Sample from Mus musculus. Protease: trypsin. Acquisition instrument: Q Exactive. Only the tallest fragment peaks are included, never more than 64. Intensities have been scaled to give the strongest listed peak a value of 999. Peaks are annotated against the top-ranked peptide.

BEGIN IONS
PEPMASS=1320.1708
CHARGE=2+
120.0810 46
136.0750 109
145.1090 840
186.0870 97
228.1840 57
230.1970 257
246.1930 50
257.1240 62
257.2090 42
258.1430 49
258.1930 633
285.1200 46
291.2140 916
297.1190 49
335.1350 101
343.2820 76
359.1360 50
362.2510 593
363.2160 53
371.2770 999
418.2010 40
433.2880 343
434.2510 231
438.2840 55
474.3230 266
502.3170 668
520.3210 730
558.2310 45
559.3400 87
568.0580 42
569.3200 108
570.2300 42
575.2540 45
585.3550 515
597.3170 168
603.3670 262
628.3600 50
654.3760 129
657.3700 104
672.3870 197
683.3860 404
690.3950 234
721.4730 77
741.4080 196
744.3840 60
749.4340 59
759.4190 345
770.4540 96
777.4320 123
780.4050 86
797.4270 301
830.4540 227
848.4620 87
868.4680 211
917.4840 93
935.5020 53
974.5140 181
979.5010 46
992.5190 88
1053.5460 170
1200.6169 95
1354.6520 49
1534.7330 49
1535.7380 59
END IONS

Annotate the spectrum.
120.0810 (imm F); 136.0750 (imm Y); 145.1090 (whole tag); 186.0870 (GQ internal); 230.1970 (a1); 257.1240 (GQA internal); 258.1430 (SGI internal); 258.1930 (b1); 291.2140 (y1); 335.1350 (YGN internal); 343.2820 (a2); 362.2510 (y2); 371.2770 (b2); 433.2880 (y3); 474.3230 (a3); 502.3170 (b3); 520.3210 (y4); 585.3550 (b4-H2O); 603.3670 (b4); 672.3870 (b5-H2O); 683.3860 (y5); 690.3950 (b5); 749.4340 (a6); 759.4190 (b6-H2O); 777.4320 (b6); 780.4050 (y6-NH3); 797.4270 (y6); 830.4540 (b7-H2O); 848.4620 (b7); 868.4680 (y7); 917.4840 (b8-H2O); 935.5020 (b8); 974.5140 (b9-H2O); 979.5010 (y8-NH3); 992.5190 (b9); 1053.5460 (y9); 1200.6169 (y10); 1354.6520 (y12-NH3); 1534.7330 (y13); 1535.7380 (y13+i)

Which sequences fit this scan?
* (itraq4)-ILMTSSASGIYGNFGQANYSAAK(itraq4): high

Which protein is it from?
Peroxisomal multifunctional enzyme type 2 (Hsd17b4, P51660), residues 146 to 168.